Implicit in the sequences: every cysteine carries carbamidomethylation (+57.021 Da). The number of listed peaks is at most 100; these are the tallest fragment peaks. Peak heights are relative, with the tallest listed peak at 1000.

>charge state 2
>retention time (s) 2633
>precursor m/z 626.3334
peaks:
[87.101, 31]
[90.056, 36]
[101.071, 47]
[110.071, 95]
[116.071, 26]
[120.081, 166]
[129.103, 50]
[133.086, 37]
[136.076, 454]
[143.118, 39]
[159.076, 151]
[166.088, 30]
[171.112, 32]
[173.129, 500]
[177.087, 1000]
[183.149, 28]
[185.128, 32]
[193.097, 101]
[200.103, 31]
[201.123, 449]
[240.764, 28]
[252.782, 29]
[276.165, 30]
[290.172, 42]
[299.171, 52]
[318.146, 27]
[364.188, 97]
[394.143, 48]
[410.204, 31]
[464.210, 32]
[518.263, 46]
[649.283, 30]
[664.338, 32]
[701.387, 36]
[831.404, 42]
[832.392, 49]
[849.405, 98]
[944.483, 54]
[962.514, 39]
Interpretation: SLYTAQQGLISA
Conf.: 0.99
Mods: none | Error: +1.3 ppm | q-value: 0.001 | From protein: Outer membrane efflux protein (CCNA_00849, A0A0H3C7Y7) | Position in protein: 434-445 | Taxon: Caulobacter vibrioides | Measured neutral mass: 1250.652 Da
Peak assignments:
177.087	y2
173.129	a2
136.076	imm. Y
201.123	b2
159.076	y2-18
849.405	b8
364.188	b3
944.483	b9-18
299.171	internal QGL
832.392	b8-17
101.071	imm. Q
518.263	b5-18
290.172	y3
831.404	b8-18
143.118	internal GL-28
90.056	y1
171.112	internal GL
664.338	b6
200.103	internal AQ

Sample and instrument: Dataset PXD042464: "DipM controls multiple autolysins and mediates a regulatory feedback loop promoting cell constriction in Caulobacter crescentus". Organism(s): Caulobacter vibrioides. Protein digestion was performed with trypsin. For these measurements the instrument was Q Exactive Plus and fragmentation was done by HCD.